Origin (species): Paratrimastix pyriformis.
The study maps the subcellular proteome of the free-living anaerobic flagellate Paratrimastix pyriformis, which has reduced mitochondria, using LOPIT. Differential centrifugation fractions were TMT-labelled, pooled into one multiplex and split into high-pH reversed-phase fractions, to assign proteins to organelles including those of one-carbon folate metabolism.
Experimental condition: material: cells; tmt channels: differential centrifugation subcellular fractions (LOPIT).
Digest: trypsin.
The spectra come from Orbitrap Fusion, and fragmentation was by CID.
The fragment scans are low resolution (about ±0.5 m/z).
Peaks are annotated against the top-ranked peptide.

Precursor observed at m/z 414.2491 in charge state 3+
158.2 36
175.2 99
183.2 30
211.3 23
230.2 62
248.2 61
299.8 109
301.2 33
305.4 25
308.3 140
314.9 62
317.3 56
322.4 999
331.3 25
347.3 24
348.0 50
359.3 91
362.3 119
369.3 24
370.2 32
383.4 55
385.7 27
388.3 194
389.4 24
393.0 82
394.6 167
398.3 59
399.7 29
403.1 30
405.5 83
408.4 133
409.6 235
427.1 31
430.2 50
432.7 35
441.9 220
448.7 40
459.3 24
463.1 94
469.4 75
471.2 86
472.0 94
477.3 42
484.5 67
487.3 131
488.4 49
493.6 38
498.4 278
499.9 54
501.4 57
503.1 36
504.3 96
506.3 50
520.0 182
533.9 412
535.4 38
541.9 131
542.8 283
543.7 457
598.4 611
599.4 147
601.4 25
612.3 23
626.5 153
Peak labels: y1+ +R at 175.2 | y3+ +AA at 317.3 | y4+ +A at 388.3 | y5+ +L at 501.4 | y6+ +P at 598.4 | y6++ at 299.8 | y9++ +AGR at 441.9 | b1+ +[TMT6plex]-E at 359.3 | b2+ +A at 430.2 | b3+ +G at 487.3 | b4++ +R at 322.4 | b7++ +PLA at 463.1 | b8++ +A at 498.4 | b9++ +A at 533.9 | y1-NH3+ at 158.2 | a3+ at 459.3 | p-H2O+++ at 408.4 | y4+ 13C at 389.4 | b3+ 13C at 488.4 | y6+ 13C at 599.4
Match: [TMT6plex]-EAGRPLAAAR
Confidence: 0.99
PTMs: a TMT 6/10/11-plex tag on the N-terminus | Molecular formula: C50[13C]4H94N17[15N]O15 | Share of listed intensity explained: 52% | Protein match: tRNA-splicing endonuclease positive effector (PAPYR_10549, A0ABQ8U5S2) | Observed mass: 1239.725 Da